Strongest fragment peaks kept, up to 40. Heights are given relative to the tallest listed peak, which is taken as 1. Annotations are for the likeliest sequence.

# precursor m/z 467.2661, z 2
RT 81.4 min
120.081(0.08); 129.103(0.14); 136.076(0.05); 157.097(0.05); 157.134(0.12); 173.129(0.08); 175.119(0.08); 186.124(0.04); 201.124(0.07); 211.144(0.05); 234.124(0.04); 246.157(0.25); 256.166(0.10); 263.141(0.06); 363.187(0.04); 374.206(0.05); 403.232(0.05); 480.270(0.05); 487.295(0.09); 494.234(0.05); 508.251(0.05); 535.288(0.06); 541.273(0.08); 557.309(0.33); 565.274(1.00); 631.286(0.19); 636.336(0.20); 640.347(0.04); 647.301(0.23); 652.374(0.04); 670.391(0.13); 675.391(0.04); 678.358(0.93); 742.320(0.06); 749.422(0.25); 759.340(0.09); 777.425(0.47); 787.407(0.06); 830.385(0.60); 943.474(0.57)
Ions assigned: y5 565.274; y6 678.358; y7 777.425; y2 246.157; a2 129.103; b3 256.166; y1 175.119; Imm-F 120.081; b2 157.097; y4 508.251
Possible peptides:
  GVVIGFDAR (fairly confident)
Formula: C42H68N12O12
Calculated monoisotopic mass: 932.5080 Da
Mass error: +10.4 ppm
Intensity explained: 45%
Bonds covered: 6 of 8
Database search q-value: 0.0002
Protein: Glucosephosphate-mutase GPM2 (BN1205_009980, B9PVD0)
Species: Toxoplasma gondii
Residues whose order the peaks leave open: G1-V2, F6-D7

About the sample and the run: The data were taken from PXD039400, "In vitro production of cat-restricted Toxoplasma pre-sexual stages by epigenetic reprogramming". Organisms in this study: Homo sapiens and Toxoplasma gondii RH. Sample details: strain: RH AP2XII-1 mAID / AP2XI-2 mAID; material: infected human foreskin fibroblast cells; genotype: AP2XII-1 and AP2XI-2 conditional double knockdown (auxin-inducible degron); treatment: indole-3-acetic acid (AP2 depletion); time: 48 h; medium: DMEM with 10% fetal bovine serum. Protease for the digest: trypsin. Analysis was carried out on Q Exactive HF.